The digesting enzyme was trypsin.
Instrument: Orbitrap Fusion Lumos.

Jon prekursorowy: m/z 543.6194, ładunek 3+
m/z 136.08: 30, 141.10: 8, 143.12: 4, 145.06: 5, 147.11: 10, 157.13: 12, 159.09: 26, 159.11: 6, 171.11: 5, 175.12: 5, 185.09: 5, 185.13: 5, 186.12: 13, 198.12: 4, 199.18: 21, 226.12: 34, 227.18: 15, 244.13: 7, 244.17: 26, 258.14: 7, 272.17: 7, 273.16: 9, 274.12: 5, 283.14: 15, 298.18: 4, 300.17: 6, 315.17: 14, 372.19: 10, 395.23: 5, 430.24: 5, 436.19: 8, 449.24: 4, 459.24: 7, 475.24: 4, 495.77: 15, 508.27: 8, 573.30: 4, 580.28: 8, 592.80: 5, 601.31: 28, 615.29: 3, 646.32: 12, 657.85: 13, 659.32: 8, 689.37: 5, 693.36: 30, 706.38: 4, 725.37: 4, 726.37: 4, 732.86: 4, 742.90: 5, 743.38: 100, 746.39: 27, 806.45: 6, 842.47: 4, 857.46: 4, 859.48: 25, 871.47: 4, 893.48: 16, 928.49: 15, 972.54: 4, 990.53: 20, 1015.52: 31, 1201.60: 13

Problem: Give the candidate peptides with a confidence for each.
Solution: GSVAIWSGKPPIC[Carbamidomethyl]EK (near certain, 99%)

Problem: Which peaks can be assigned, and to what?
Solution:
mz,ion
143.12,internal VA-CO
145.06,b2
147.11,y1
157.13,internal AI-CO
159.09,imm. W
171.11,internal VA
185.13,internal AI
186.12,internal GK
226.12,b3-H2O
244.13,b3
258.14,y2-H2O
272.17,internal IW-CO
273.16,internal SGK
274.12,internal WS
300.17,internal IW
315.17,b4
372.19,y6++
436.19,y3
459.24,internal WSGK
508.27,y9++
592.80,y10-NH3++
601.31,y10++
646.32,y5
657.85,y11++
693.36,y12++
725.37,y6-H2O
742.90,y13++
743.38,y6
871.47,y7
928.49,y8
1015.52,y9
1201.60,y10
Likely interfering peptide: LLIGTLYHR, 2+, precursor 543.33. Ions: y1 175.12, b2 227.18, y3 475.24, y5 689.37, y6 746.39, y7 859.48